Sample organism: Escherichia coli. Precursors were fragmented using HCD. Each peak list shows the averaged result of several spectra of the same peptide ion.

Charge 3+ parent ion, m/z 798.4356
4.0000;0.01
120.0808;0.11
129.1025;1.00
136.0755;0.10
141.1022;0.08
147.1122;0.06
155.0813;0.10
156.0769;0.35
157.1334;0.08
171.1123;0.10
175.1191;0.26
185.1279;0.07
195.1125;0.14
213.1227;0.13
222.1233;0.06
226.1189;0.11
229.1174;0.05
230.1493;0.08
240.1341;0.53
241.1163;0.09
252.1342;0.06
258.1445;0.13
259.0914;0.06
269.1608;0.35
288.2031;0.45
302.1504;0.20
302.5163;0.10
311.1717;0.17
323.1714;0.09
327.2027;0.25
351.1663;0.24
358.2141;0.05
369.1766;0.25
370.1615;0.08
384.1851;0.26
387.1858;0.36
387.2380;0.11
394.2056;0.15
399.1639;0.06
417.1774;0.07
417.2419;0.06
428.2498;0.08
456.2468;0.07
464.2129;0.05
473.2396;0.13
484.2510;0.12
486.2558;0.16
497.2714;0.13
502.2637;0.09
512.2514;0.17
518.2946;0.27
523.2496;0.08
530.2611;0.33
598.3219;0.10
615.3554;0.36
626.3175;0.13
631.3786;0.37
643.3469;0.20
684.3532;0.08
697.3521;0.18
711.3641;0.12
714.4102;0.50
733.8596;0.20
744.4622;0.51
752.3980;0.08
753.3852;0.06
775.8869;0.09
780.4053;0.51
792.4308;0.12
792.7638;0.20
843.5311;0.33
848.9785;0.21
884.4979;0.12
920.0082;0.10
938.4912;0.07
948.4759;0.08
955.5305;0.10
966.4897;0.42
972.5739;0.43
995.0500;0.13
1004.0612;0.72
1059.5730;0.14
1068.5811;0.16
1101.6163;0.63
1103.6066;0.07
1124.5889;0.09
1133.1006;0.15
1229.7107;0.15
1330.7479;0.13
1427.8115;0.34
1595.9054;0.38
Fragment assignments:
- y1 +R, 175.12
- y2 +I, 288.20
- y3 +E, 417.24
- y4 +T, 518.29
- y5 +L, 631.38
- y6 +L, 744.46
- y7 +V, 843.53
- y8 +E, 972.57
- y9 +E, 1101.62
- y10 +K, 1229.71
- y10²⁺, 615.36
- y11 +T, 1330.75
- y12 +P, 1427.81
- y12²⁺, 714.41
- y14 +PA, 1595.91
- y15²⁺ +T, 848.98
- y16²⁺ +A, 884.50
- y17²⁺ +A, 920.01
- y18²⁺ +A, 955.53
- y19²⁺ +P, 1004.06
- y20²⁺ +E, 1068.58
- y21²⁺ +E, 1133.10
- b2 +KE, 258.14
- b3 +E, 387.19
- b6 +PAA, 626.32
- b7 +A, 697.35
- b10 +TPA, 966.49
- b14²⁺, 711.36
- b15²⁺ +E, 775.89
- y19-H2O²⁺, 995.05
- y20-H2O²⁺, 1059.57
- y21-NH3²⁺, 1124.59
- b2-H2O, 240.13
- b2-NH3, 241.12
- b3-H2O, 369.18
- b3-NH3, 370.16
- b10-H2O, 948.48
- a2, 230.15
- a6, 598.32
- a10, 938.49
- parent-H2O³⁺, 792.43
- parent-NH3³⁺, 792.76
- int(EV), 229.12
- int(EE), 259.09
- int(PAAA), 311.17
- int(PTK), 327.20
- int(PTKE), 456.25
- int(KEEV), 486.26
- int(PTKEEV), 684.35
Putative IDs:
  KEEPAAATPAPTKEEVLLTEIR, 99%
Modified residues: none | Monoisotopic mass: 2392.2850 Da | Intensity explained: 63% | Cleavages seen: 20 of 21